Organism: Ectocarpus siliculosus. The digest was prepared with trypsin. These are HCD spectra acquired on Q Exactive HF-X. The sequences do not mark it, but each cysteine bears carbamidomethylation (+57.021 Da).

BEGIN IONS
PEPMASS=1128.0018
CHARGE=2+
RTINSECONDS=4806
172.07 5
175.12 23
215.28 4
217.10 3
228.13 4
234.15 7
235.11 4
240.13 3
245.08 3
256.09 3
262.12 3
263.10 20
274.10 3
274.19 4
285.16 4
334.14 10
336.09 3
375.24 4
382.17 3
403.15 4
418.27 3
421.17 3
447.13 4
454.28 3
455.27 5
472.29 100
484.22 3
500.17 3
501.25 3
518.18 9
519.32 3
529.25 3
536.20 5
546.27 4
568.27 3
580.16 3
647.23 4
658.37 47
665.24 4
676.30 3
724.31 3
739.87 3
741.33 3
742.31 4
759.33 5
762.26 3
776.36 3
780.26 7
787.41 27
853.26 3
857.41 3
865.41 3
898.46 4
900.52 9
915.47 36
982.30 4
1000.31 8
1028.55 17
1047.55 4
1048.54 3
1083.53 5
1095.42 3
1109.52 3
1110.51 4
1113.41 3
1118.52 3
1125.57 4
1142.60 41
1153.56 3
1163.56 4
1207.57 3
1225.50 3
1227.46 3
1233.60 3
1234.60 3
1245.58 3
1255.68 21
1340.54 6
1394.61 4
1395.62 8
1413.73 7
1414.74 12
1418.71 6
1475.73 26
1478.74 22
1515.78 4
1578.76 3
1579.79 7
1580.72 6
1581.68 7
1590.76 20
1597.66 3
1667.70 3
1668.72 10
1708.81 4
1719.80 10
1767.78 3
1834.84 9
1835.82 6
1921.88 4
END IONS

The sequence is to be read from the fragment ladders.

In neutral form, the 2+ precursor at m/z 1128.0018 has a mass of 2253.989 Da.

y-ion series, C-terminus onward, starting at 19.018 (water plus a proton):
y1 175.12: +156.10 = R
y2 274.19: +99.07 = V
y3 375.24: +101.05 = T
y4 472.29: +97.05 = P
y5 658.37: +186.08 = W
y6 787.41: +129.04 = E
y7 915.47: +128.06 = Q
y8 1028.55: +113.08 = L/I
y9 1142.60: +114.05 = N
y10 1255.68: +113.08 = L/I
y11 1418.71: +163.03 = M(+31.99)
y12 1475.73: +57.02 = G
y13 1590.76: +115.03 = D
y14 1719.80: +129.04 = E
y15 1834.84: +115.04 = D
y16 1921.88: +87.04 = S
Interval from the last y ion to the full peptide (MH+): 333.12 = a mass that would fit M(+15.99) + W

b series, N-terminal residue first, counted from a proton (1.007):
b2 263.10: +262.09 = a mass that would fit D + F, or M + M
b3 334.14: +71.04 = A
b4 421.17: +87.03 = S
b5 536.20: +115.03 = D
b6 665.24: +129.04 = E
b7 780.26: +115.02 = D
b(n) 1000.31: +220.05 = unidentified residues
b(n) 1113.41: +113.10 = L/I
b(n) 1227.46: +114.05 = N
b(n) 1340.54: +113.08 = L/I
b(n) 1597.66: +257.12 = a mass that would fit A + W, or E + K, or E + Q

The steps fix [262.09 Da]ASDEDGM(diox)LNLQEWPTVR, where a mass stands for residues that they leave open. L is written for L/I.

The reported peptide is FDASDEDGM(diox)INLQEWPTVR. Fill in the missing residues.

Gap 262.09 -> FD (262.095)
Its calculated mass is 2253.985 Da, and the precursor gives 2253.989.

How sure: 0.90
Peaks accounted for: 175.12 -> y_1; 274.19 -> y_2; 375.24 -> y_3; 472.29 -> y_4; 658.37 -> y_5; 787.41 -> y_6; 915.47 -> y_7; 1028.55 -> y_8; 1142.60 -> y_9; 1255.68 -> y_10; 1418.71 -> y_11; 1475.73 -> y_12; 1590.76 -> y_13; 1719.80 -> y_14; 1834.84 -> y_15; 1921.88 -> y_16; 263.10 -> b_2; 334.14 -> b_3; 421.17 -> b_4; 536.20 -> b_5; 665.24 -> b_6; 780.26 -> b_7; 1000.31 -> b_9; 1113.41 -> b_10; 1227.46 -> b_11; 1340.54 -> b_12; 1597.66 -> b_14; 454.28 -> y_4-H2O; 455.27 -> y_4-NH3; 898.46 -> y_7-NH3; 1125.57 -> y_9-NH3; 647.23 -> b_6-H2O; 762.26 -> b_7-H2O; 982.30 -> b_9-H2O; 235.11 -> a_2; 228.13 -> int IN; 245.08 -> int DE; 256.09 -> int DAS-H2O; 274.10 -> int DAS; 336.09 -> int DGM(diox)